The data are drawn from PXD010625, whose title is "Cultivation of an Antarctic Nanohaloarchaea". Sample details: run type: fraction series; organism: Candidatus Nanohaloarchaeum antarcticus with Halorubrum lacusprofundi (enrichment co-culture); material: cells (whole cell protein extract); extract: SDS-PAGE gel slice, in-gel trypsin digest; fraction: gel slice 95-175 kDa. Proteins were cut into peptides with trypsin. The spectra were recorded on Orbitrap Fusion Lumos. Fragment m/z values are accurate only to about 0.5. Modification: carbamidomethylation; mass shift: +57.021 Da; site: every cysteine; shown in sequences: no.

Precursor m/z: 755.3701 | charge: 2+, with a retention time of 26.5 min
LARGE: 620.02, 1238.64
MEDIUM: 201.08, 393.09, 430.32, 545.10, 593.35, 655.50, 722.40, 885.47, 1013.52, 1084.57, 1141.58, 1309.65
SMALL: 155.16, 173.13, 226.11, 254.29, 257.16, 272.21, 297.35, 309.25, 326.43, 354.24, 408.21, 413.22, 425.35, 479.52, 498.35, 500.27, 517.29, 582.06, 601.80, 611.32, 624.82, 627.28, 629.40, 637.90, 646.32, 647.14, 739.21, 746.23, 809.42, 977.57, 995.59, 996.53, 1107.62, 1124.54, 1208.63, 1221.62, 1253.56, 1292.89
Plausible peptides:
1. TVAPGAQYEYPASR	99%
PTMs: none
Mass error: -0.2 ppm
Bonds covered: 9 of 13
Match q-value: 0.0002
Measured neutral mass: 1508.726 Da
Order not fixed by the main ion series: T1-V2, P11-R14
Fragment matches:
620.02 → y11++
1238.64 → y11
885.47 → y7
655.50 → y12++
1141.58 → y10
1013.52 → y8
1309.65 → y12
722.40 → y6
593.35 → y5
430.32 → y4
1084.57 → y9
201.08 → b2
646.32 → y12-H2O++
173.13 → a2
996.53 → y8-NH3
272.21 → b3
1124.54 → y10-NH3
995.59 → y8-H2O
498.35 → y8-H2O++